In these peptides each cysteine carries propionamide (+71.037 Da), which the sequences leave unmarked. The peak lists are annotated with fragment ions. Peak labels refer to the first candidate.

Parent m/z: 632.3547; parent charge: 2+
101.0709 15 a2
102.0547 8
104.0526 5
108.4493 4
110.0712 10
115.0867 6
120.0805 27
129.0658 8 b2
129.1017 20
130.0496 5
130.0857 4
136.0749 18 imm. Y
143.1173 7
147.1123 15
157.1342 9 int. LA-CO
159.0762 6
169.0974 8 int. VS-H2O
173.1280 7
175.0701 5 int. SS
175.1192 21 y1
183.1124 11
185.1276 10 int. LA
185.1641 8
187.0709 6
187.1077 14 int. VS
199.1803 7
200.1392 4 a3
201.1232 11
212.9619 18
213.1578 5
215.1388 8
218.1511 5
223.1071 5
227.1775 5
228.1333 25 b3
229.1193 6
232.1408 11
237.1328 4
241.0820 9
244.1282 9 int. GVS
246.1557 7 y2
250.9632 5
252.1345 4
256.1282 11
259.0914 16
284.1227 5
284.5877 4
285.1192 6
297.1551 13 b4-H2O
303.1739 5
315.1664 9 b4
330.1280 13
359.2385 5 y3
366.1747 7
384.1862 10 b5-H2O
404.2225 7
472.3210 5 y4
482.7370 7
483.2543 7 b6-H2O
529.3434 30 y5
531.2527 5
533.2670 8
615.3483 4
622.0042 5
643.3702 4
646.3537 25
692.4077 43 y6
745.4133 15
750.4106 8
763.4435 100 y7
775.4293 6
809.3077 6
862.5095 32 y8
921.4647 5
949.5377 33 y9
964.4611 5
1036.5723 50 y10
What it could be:
- AGVSSVAYGLLAR	very high, 99%
Modifications: none; Molecular formula: C56H94N16O17; Monoisotopic mass: 1262.6983 Da; Bond coverage: 11 of 12; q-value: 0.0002; Protein: Glutaryl-CoA dehydrogenase, mitochondrial (GCDH, Q2KHZ9); Location: 116-128; Species: Bos taurus; Precursor neutral mass: 1262.695 Da; Residues whose order the peaks leave open: A1-G2

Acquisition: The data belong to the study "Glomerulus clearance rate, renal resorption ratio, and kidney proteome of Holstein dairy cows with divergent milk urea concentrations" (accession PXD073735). In terms of species, the sample is from Bos taurus. Recorded for this sample: strain: German Holstein; material: kidney cortex and medulla; medium: total mixed ration, 15% crude protein. For digestion, trypsin was used. Data acquired on Q Exactive HF.